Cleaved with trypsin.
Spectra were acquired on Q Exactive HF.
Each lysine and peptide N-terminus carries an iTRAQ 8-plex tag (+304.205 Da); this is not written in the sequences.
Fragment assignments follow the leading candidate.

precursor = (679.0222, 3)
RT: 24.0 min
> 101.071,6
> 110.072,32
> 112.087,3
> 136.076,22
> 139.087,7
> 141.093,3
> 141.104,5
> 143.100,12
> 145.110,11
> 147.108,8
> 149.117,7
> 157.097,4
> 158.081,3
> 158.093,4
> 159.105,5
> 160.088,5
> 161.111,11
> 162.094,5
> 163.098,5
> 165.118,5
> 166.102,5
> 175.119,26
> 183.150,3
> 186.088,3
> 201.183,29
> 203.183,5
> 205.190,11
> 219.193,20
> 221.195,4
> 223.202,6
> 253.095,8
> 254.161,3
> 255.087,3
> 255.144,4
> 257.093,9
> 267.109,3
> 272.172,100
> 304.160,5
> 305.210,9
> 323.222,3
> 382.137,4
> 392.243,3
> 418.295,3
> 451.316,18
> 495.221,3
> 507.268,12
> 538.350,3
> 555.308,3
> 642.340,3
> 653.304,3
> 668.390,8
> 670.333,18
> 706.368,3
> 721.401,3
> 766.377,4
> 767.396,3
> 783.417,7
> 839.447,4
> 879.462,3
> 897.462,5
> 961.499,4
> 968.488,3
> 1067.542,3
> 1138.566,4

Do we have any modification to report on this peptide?
No, none.

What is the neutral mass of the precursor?
It is 2034.045 Da, since (m/z − 1.00728) × 3 gives that value.

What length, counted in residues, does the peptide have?
15 residues long.

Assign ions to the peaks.
175.119  y1+ +R
272.172  y2+ +P
653.304  y5+ +EHD
766.377  y6+ +I
879.462  y7+ +I
1067.542  y9+ +ST
1138.566  y10+ +A
392.243  b1+ +S
507.268  b2+ +D
670.333  b3+ +Y
783.417  b4+ +I
897.462  b5+ +N
968.488  b6+ +A
158.093  y1-NH3+
254.161  y2-H2O+
255.144  y2-NH3+
642.340  a3+
186.088  internal NA
267.109  internal EH
382.137  internal EHD
495.221  internal IEHD
110.072  imm H
112.087  imm R-NH3
136.076  imm Y
305.210  whole tag

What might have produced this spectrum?
SDYINASTIIEHDPR
Estimated confidence: 90%

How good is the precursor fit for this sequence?
Taking 679.0181 as the calculated m/z, the error equals +6.0 ppm.

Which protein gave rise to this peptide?
Protein tyrosine phosphatase receptor type Nb (A0A3Q1FKF2), residues 320 to 334; it is shared, with other genes numbering 1.

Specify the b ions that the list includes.
b1, b2, b3, b4, b5 and b6.

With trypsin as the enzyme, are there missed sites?
Missed cleavages: none.